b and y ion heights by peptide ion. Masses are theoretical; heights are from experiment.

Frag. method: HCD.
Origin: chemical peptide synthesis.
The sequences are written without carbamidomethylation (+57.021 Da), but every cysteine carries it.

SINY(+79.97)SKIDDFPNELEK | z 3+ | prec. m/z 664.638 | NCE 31
147.1128:18 [y1]
201.1234:32 [b2]
276.1554:10 [y2]
315.1663:3 [b3]
365.1925:13 [y6^2+]
389.2395:8 [y3]
518.2820:3 [y4]
558.1960:6 [b4]
558.7341:8 [b9^2+]
632.3250:8 [y5]
717.8592:10 [y12^2+]
729.3777:60 [y6]
839.3740:17 [y13^2+]
876.4462:25 [y7]
896.3955:100 [y14^2+]
991.4731:11 [y8]
1106.5000:29 [y9]
1116.4609:8 [b9]
1219.5841:18 [y10]
1347.6791:3 [y11]
1434.7111:3 [y12]

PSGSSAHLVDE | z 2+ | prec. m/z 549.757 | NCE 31
148.0604:51 [y1]
185.0921:27 [b2]
242.1135:4 [b3]
263.0874:39 [y2]
312.6404:61 [b7^2+]
329.1456:5 [b4]
362.1558:7 [y3]
369.1825:100 [b8^2+]
418.7167:39 [b9^2+]
475.2399:6 [y4]
476.2302:46 [b10^2+]
487.2147:6 [b6]
612.2988:14 [y5]
624.2736:31 [b7]
683.3359:4 [y6]
737.3577:20 [b8]
770.3679:5 [y7]
836.4261:11 [b9]
857.4000:4 [y8]
914.4214:32 [y9]
1001.4534:51 [y10]

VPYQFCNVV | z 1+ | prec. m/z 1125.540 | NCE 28
197.1284:12 [b2]
488.2504:53 [b4]
635.3188:49 [b5]
795.3494:24 [b6]
909.3923:88 [b7]
1008.4608:100 [b8]
1026.4713:38 [y8]

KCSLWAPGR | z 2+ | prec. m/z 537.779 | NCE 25
175.1190:5 [y1]
232.1404:2 [y2]
289.1329:23 [b2]
329.1932:30 [y3]
376.1649:4 [b3]
400.2303:35 [y4]
473.7318:11 [y8^2+]
489.2490:12 [b4]
586.3096:50 [y5]
675.3283:10 [b5]
699.3937:17 [y6]
746.3654:14 [b6]
786.4257:72 [y7]
900.4396:2 [b8]
946.4564:100 [y8]

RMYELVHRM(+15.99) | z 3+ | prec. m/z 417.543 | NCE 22
166.0532:9 [y1]
230.1103:29 [y3^2+]
279.6445:20 [y4^2+]
288.1489:6 [b2]
290.6310:5 [b4^2+]
322.1544:11 [y2]
336.1865:16 [y5^2+]
347.1731:4 [b5^2+]
396.7073:3 [b6^2+]
451.2122:18 [b3]
459.2133:100 [y3]
465.2367:4 [b7^2+]
543.2873:8 [b8^2+]
547.7597:2 [y8^2+]
558.2817:37 [y4]
580.2548:90 [b4]
671.3657:8 [y5]
693.3389:88 [b5]
792.4073:20 [b6]